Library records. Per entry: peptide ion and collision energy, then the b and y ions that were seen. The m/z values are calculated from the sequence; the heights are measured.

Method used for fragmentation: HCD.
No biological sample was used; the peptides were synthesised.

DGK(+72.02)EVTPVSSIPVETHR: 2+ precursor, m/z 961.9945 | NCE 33
175.119 19% [y1];
373.172 57% [b3];
413.226 8% [y3];
502.214 26% [b4];
601.283 6% [b5];
702.330 8% [b6];
738.389 44% [y6];
851.473 8% [y7];
938.505 8% [y8];
1025.537 21% [y9];
1221.659 100% [y11];
1322.706 29% [y12];
1421.775 7% [y13]

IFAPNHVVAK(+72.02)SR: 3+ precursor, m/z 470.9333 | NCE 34
175.119 52% [y1];
261.160 24% [b2];
262.151 6% [y2];
434.754 45% [y7++];
439.748 4% [b8++];
462.267 9% [y3];
491.775 12% [y8++];
533.304 40% [y4];
540.301 40% [y9++];
575.820 26% [y10++];
632.373 100% [y5];
649.354 7% [y11++];
731.441 92% [y6];
868.500 41% [y7];
982.543 24% [y8];
1079.596 15% [y9]

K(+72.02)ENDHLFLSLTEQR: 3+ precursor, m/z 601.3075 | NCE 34
175.119 37% [y1];
303.178 39% [y2];
330.166 11% [b2];
348.651 44% [b5++];
405.193 27% [b6++];
432.220 20% [y3];
478.727 10% [b7++];
533.268 71% [y4];
535.269 5% [b8++];
559.236 14% [b4];
578.785 5% [b9++];
622.343 4% [y10++];
646.352 30% [y5];
696.295 67% [b5];
733.384 100% [y6];
736.878 5% [y12++];
801.400 11% [y13++];
809.379 42% [b6];
846.468 73% [y7];
956.447 38% [b7];
993.536 56% [y8];
1069.531 8% [b8];
1106.620 11% [y9];
1156.563 6% [b9]